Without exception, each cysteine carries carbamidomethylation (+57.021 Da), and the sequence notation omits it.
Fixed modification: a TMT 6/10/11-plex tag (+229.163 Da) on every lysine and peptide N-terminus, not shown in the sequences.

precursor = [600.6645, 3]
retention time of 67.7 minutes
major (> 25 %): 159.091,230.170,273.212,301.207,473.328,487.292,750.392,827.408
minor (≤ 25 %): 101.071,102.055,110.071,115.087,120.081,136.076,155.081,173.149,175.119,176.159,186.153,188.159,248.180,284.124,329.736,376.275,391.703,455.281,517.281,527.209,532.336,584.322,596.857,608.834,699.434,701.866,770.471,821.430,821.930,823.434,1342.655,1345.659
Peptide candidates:
#1 APGEQDWASRPK 0.99
Modified residues: only the fixed ones | Molecular formula: C74[13C]8H128N20[15N]2O23 | Precursor error: -0.8 ppm | Share of listed intensity explained: 77% | Bonds covered: 7 of 11 | Protein match: Interferon regulatory factor 2-binding protein 2 (Irf2bp2, E9Q1P8) | Residues: 274-285 | Protein's organism: Mus musculus | Precursor neutral mass: 1798.972 Da
Marked peaks:
intact tag 230.170
y6^2 487.292
y11^2 750.392
b1 301.207
y2 473.328
b6 827.408
a1 273.212
imm. W 159.091
y1 376.275
int. PGEQD 527.209
b4 584.322
imm. Q 101.071
y5-17 770.471
y4-17 699.434
imm. E 102.055
int. PGE 284.124
y8^2 608.834
y10^2 701.866
int. PG 155.081
b3 455.281

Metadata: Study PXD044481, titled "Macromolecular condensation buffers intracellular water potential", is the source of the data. The sample under study is from Mus musculus. Conditions of this sample: material: primary lung fibroblasts; tmt channels: control, hypoosmotic, hyperosmotic, low temperature, high temperature (duplicates) mixed in one run. The sample was digested using trypsin. Instrument: Q Exactive; fragmentation: HCD.